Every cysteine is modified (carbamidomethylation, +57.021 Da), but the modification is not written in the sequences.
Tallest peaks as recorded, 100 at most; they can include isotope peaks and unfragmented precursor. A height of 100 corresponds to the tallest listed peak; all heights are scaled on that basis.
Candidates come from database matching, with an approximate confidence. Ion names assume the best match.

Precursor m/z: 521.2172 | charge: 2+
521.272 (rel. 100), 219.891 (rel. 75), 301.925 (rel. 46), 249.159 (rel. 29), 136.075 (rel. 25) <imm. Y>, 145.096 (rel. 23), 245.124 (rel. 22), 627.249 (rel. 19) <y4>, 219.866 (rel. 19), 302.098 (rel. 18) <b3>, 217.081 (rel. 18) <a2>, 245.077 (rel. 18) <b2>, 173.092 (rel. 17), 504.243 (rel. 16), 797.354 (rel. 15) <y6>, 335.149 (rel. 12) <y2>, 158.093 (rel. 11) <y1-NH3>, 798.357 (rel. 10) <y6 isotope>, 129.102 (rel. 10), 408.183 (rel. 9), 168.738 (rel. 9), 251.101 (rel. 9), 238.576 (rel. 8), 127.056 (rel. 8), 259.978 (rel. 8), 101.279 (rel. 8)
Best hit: DEGLYECR - 0.95
Mods: only the fixed ones
Chemical formula: C42H64N12O17S
Precursor mass error: -3.3 ppm
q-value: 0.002
Protein match: V-set and transmembrane domain-containing protein 2A (VSTM2A, Q8TAG5)
Position in protein: 121-128

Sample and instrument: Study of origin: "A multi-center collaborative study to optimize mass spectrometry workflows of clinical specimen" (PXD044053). Origin (species): Homo sapiens. The peptides come from proteins digested with trypsin. Fragmentation was carried out by HCD.